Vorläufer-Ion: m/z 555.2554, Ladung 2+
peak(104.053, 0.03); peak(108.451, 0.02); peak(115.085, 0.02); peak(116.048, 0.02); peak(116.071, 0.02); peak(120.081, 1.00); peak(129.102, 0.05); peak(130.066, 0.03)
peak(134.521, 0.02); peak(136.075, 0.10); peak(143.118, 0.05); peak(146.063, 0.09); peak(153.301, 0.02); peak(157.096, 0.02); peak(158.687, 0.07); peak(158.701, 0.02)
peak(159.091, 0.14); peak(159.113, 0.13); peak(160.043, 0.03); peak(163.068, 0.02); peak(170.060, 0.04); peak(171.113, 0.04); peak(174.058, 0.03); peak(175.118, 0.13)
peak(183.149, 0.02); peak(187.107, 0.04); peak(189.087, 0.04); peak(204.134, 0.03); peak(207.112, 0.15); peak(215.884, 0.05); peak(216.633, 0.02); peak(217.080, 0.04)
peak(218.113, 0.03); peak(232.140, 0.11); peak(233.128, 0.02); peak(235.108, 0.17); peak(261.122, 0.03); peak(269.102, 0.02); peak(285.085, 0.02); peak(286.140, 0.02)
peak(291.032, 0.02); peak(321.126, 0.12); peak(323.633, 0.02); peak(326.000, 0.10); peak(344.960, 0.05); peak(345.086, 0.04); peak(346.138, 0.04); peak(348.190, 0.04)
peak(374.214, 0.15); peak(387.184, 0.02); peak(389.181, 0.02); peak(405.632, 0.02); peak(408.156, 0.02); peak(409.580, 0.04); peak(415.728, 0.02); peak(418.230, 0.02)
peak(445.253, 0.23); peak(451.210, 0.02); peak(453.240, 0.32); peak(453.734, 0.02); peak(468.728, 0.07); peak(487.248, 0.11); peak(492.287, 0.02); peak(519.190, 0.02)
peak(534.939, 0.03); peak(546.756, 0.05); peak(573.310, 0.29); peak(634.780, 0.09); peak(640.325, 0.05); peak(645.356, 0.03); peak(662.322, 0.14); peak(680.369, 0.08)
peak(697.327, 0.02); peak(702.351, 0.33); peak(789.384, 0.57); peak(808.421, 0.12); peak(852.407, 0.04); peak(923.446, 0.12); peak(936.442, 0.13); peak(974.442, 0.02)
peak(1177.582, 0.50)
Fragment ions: [(175.118, "y1"), (374.214, "y3"), (445.253, "y4"), (573.310, "y5"), (702.351, "y6"), (789.384, "y7"), (936.442, "y8"), (468.728, "y8^2"), (174.058, "b1"), (321.126, "b2"), (408.156, "b3"), (519.190, "b4-H2O"), (146.063, "a1"), (189.087, "int(SE-CO)"), (207.112, "int(FS-CO)"), (217.080, "int(SE)"), (235.108, "int(FS)"), (104.053, "imm(M)"), (120.081, "imm(F)")]
Candidates, best first:
- [Acetyl]-MFSEQAAQR (prob. 0.99)
Formula: C46H72N14O16S; Error: -0.8 ppm; Matched intensity: 51%; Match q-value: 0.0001; Protein: DNA polymerase delta subunit 2 (POLD2, P49005); Residues whose order the peaks leave open: A7-Q8

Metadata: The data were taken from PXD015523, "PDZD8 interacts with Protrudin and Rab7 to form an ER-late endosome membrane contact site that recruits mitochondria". Sample species: Homo sapiens. Conditions of this sample: strain: HCT116; material: cells; treatment: DSP crosslinking; extract: immunoprecipitation, on-bead tryptic digest. Protein digestion was performed with trypsin. The measurements were made on Q Exactive Plus. Fragment m/z values are singly charged equivalents where a charge could be assigned, and as recorded otherwise.